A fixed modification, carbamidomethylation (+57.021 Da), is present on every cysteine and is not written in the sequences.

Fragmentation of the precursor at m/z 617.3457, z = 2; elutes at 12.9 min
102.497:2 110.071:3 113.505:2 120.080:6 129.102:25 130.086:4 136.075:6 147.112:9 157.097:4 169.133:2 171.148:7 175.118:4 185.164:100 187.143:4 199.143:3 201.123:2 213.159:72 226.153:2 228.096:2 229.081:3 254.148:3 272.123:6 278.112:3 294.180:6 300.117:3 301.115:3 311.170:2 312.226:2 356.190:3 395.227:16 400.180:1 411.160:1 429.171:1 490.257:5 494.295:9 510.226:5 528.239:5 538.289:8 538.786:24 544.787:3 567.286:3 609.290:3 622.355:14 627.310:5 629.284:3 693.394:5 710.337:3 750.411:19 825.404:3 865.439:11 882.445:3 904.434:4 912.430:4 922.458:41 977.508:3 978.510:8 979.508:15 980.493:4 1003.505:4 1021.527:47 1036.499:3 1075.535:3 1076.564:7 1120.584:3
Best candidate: IVVGDGAGAVTFK
Est. probability: 99%
Next best: none close
Modifications: none | Molecular formula: C56H92N14O17 | Monoisotopic mass: 1232.6765 Da | Precursor mass error: +0.3 ppm | Matched intensity: 70% | Cleavages seen: 10 of 12 | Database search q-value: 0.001 | Residues the ladder does not order: I1-V2, G8-A9
Ion assignments:
102.497 2 ?
110.071 3 ?
113.505 2 ?
120.080 6 immonium F
129.102 25 y1-H2O
130.086 4 y1-NH3
136.075 6 ?
147.112 9 y1
157.097 4 VG internal
169.133 2 ?
171.148 7 VV-CO internal
175.118 4 ?
185.164 100 a2
187.143 4 ?
199.143 3 VV internal
201.123 2 VT internal
213.159 72 b2
226.153 2 ?
228.096 2 ?
229.081 3 ?
254.148 3 ?
272.123 6 VGD internal
278.112 3 ?
294.180 6 y2
300.117 3 ?
301.115 3 GDGA internal
311.170 2 ?
312.226 2 b3
356.190 3 ?
395.227 16 y3
400.180 1 ?
411.160 1 ?
429.171 1 ?
490.257 5 ?
494.295 9 y4
510.226 5 ?
528.239 5 ?
538.289 8 ?
538.786 24 ?
544.787 3 ?
567.286 3 ?
609.290 3 ?
622.355 14 y6
627.310 5 ?
629.284 3 ?
693.394 5 y7
710.337 3 ?
750.411 19 y8
825.404 3 ?
865.439 11 y9
882.445 3 ?
904.434 4 ?
912.430 4 ?
922.458 41 y10
977.508 3 ?
978.510 8 ?
979.508 15 ?
980.493 4 ?
1003.505 4 ?
1021.527 47 y11
1036.499 3 ?
1075.535 3 ?
1076.564 7 ?
1120.584 3 ?

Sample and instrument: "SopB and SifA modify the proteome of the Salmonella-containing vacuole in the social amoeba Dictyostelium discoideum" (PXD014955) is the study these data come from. The study's record names Dictyostelium discoideum and Salmonella enterica subsp. enterica serovar Typhimurium str. 14028S. Digestion protease: trypsin. Instrument used: Q Exactive. Fragmentation used: HCD.